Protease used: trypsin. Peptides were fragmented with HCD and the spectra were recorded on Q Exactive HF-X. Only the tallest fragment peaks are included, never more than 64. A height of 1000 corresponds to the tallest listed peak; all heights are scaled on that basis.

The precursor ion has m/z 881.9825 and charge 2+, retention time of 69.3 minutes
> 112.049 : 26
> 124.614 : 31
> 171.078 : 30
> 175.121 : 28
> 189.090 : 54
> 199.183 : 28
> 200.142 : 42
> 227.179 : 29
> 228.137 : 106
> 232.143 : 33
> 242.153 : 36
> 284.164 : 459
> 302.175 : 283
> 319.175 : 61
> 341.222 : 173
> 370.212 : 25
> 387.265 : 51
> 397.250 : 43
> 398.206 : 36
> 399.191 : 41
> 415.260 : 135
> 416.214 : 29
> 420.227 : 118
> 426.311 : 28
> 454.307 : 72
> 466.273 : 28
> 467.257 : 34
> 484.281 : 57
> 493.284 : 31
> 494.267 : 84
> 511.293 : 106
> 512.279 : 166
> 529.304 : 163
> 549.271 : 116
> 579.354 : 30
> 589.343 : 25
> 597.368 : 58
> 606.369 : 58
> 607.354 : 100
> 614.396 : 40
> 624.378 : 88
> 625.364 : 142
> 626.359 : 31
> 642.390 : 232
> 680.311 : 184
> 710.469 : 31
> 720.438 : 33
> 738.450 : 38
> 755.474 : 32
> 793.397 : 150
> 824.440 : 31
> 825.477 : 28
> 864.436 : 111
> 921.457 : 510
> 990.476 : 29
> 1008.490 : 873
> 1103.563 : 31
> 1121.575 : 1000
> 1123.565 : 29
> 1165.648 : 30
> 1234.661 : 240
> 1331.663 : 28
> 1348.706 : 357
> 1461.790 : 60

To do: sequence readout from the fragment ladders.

In neutral form, the 2+ precursor at m/z 881.9825 has a mass of 1761.950 Da.

y series from the C-terminal end, starting value H2O + H+ (19.018):
y1 175.121: +156.103 = R
y2 232.143: +57.022 = G
y3 319.175: +87.032 = S
y4 420.227: +101.052 = T
y5 549.271: +129.044 = E
y6 680.311: +131.040 = M
y7 793.397: +113.086 = L/I
y8 864.436: +71.039 = A
y9 921.457: +57.021 = G
y10 1008.490: +87.033 = S
y11 1121.575: +113.085 = L/I
y12 1234.661: +113.086 = L/I
y13 1348.706: +114.045 = N
y14 1461.790: +113.084 = L/I
Subtract the last y ion from the whole peptide (MH+): 301.17 = an unread stretch

Here is the b series, read from the N-terminus and starting from a proton (1.007):
b2 189.090: +188.083 = a gap (could be S + T, in either order)
b3 302.175: +113.085 = L/I
b4 415.260: +113.085 = L/I
b5 529.304: +114.044 = N
b6 642.390: +113.086 = L/I
b7 755.474: +113.084 = L/I

Result: (188.083 Da)LLNLLSGALMETSGR, incomplete where a mass is shown. L is written for L/I.

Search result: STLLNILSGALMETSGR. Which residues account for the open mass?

- ST: calculated 188.080, observed 188.083
Peptide mass: 1761.929 Da (calculated).

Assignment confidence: 99%
Fragment matches:
1121.575,y(11)
1008.490,y(10)
921.457,y(9)
284.164,b(3)-H2O
1348.706,y(13)
302.175,b(3)
1234.661,y(12)
642.390,b(6)
680.311,y(6)
341.222,int. LLN
512.279,b(5)-NH3
529.304,b(5)
793.397,y(7)
625.364,b(6)-NH3
415.260,b(4)
420.227,y(4)
549.271,y(5)
864.436,y(8)
511.293,b(5)-H2O
228.137,int. LN
624.378,b(6)-H2O
454.307,int. LLNI
319.175,y(3)
1461.790,y(14)
189.090,b(2)
387.265,a(4)
397.250,b(4)-H2O
200.142,int. LN-CO
614.396,a(6)
738.450,b(7)-NH3
242.153,int. GAL
232.143,y(2)
755.474,b(7)
1103.563,y(11)-H2O
171.078,b(2)-H2O
227.179,int. LL
990.476,y(10)-H2O
825.477,b(8)-NH3
175.121,y(1)
199.183,int. LL-CO